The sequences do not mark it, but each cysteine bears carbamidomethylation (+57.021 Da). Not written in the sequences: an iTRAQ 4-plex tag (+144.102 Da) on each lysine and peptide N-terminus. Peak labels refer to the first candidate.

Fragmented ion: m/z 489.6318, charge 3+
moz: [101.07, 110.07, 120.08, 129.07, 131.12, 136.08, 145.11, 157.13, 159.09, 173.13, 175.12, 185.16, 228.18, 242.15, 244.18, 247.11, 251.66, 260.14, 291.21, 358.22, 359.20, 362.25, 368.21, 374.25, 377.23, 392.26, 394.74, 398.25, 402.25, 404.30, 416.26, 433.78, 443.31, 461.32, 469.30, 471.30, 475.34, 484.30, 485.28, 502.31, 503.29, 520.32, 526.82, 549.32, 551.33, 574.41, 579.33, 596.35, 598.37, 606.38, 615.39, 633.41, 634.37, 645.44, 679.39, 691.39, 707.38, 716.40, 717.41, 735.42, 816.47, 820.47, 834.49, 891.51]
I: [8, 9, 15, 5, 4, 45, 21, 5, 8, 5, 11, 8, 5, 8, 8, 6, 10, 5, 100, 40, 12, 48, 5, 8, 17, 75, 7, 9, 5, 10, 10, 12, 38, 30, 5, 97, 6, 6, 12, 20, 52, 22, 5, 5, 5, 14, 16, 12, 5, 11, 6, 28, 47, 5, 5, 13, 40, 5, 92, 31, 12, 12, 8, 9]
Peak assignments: y_1 +K = 291.21; y_2 +T = 392.26; y_3 +Q = 520.32; y_4 +L = 633.41; b_1 +V = 244.18; b_3 +GG = 358.22; b_4 +I = 471.30; b_5 +Y = 634.37; b_6 +T = 735.42; b_7 +V = 834.49; y_2-H2O = 374.25; y_3-H2O = 502.31; y_3-NH3 = 503.29; y_3-H2O²⁺ = 251.66; y_4-H2O = 615.39; b_6-H2O = 717.41; b_7-H2O = 816.47; a_4 = 443.31; a_5 = 606.38; internal LQ = 242.15; imm(Q) = 101.07; imm(Y) = 136.08; cleaved tag = 145.11
Proposed peptides:
1. VGGIYTVLQTK (very high)
Formula: C62[13C]6H115N15[15N]2O18 | Calculated monoisotopic mass: 1465.8748 Da | Mass error: -0.8 ppm | Share of listed intensity explained: 65% | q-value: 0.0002 | Species: Mus musculus | Measured neutral mass: 1465.874 Da | Stretches of unproven order: none

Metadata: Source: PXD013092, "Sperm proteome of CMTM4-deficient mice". The sample was sourced from Mus musculus. Sample conditions: material: sperm; itraq mix: Cmtm4 knockout and wild type. Digestion protease: trypsin. MS instrument: Q Exactive.